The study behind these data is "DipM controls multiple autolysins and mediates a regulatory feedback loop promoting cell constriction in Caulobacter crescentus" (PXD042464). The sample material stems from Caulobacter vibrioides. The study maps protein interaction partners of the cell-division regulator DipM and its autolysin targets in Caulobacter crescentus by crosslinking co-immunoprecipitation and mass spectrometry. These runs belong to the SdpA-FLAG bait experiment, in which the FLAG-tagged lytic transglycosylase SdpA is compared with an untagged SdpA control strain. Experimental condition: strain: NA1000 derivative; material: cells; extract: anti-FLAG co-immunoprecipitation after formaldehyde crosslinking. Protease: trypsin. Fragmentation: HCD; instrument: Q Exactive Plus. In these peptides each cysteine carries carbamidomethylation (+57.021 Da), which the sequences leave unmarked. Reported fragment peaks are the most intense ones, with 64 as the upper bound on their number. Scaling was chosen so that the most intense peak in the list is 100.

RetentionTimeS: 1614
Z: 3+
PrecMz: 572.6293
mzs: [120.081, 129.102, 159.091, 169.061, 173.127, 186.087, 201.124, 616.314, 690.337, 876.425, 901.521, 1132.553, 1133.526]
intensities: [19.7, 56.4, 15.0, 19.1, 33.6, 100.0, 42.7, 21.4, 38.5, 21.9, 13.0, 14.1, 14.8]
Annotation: 690.337 (y7), 876.425 (y8 +W), 1132.553 (y11 +GAQ), 616.314 (y12²⁺ +V), 186.087 (b2 +AN), 129.102 (y1-H2O), 169.061 (b2-NH3), 201.124 (internal-VT), 159.091 (imm W)
Possible sequences:
1) ANVTVVGAQWGDEGKGK - 90%
Chemical formula: C74H118N22O25
Calculated monoisotopic mass: 1714.8638 Da
Matched intensity: 80%
Bond coverage: 5 of 16
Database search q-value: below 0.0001
Source protein: Adenylosuccinate synthetase (purA, B8H3C9)
Residues the ladder does not order: A1-N2, V3-V5, G7-Q9, G11-K17